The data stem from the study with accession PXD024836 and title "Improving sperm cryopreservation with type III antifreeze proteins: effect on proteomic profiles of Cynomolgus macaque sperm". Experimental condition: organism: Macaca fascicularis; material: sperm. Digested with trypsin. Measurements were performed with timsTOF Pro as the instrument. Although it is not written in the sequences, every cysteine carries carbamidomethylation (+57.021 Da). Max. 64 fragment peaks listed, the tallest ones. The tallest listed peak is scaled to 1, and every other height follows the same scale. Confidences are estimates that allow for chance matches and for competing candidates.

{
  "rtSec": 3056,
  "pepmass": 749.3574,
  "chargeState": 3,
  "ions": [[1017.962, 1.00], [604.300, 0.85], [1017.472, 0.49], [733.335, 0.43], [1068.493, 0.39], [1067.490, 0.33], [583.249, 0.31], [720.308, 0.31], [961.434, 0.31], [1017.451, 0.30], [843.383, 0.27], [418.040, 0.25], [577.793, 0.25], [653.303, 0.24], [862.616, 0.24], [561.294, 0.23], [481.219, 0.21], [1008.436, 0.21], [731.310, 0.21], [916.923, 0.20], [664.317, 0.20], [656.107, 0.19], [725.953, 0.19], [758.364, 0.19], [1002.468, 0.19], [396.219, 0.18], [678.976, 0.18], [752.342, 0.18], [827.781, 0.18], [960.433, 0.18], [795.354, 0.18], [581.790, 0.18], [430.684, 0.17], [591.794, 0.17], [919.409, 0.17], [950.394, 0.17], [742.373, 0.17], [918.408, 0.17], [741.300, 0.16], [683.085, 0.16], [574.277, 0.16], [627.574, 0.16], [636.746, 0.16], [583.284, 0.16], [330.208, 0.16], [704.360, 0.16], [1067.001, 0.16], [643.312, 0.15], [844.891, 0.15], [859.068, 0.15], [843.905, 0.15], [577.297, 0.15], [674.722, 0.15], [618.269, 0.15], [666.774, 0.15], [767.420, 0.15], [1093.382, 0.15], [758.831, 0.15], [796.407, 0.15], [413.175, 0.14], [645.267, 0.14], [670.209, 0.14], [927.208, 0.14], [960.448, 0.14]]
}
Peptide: LVNSFPHHTFFWEGLDGSR
Confidence in the match: 90%
Intensity explained: 28%
Bonds covered: 8 of 18
Measured neutral mass: 2245.050 Da
Cleavage: one end was not made by the enzyme
Order taken from the database: P6-F11, G14-R19
Matched peaks:
- y6, 604.300
- y17^2+, 1017.472
- y7, 733.335
- y14^2+, 843.383
- b5, 561.294
- int. FFW, 481.219
- y17-H2O^2+, 1008.436
- y15^2+, 916.923
- b11^2+, 664.317
- b4-H2O, 396.219
- b10-H2O^2+, 581.790
- y8, 919.409
- y18^2+, 1067.001
- y16^2+, 960.448